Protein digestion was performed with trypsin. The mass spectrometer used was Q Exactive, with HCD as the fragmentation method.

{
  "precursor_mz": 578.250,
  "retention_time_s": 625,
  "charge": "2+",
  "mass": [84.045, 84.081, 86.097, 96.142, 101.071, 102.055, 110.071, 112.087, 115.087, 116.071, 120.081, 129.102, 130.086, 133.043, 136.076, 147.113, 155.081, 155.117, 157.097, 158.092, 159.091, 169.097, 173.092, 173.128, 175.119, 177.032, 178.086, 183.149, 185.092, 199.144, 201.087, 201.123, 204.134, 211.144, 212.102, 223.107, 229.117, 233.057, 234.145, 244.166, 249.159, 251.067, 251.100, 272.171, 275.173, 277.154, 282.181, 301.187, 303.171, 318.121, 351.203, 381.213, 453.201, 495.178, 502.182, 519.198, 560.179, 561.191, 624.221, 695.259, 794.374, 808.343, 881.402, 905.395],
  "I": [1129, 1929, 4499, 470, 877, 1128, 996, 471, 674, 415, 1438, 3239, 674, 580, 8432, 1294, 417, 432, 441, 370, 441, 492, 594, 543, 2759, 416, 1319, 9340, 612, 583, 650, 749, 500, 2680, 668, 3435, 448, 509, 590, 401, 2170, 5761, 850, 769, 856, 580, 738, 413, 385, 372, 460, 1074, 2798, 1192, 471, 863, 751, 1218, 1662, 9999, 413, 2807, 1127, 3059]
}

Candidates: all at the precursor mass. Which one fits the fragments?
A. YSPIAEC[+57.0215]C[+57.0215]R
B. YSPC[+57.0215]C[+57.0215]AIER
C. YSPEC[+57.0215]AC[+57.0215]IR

Answer: A

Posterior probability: 0.99
Assigned peaks:
  695.259 y(5)
  183.149 int(PI-28)
  136.076 imm Y
  86.097 imm L/I
  223.107 a(2)
  905.395 y(7)
  808.343 y(6)
  453.201 y(7)^2
  175.119 y(1)
  211.144 int(PI)
  624.221 y(4)
  495.178 y(3)
  84.045 imm E-18
  102.055 imm E
  251.100 b(2)
  282.181 int(PIA)
  201.087 int(AE)
  185.092 int(SP)
  173.092 int(AE-28)
  133.043 imm C(cam)
  112.087 imm R-17
  157.097 int(SP-28)
  318.121 y(2)-17
  158.092 y(1)-17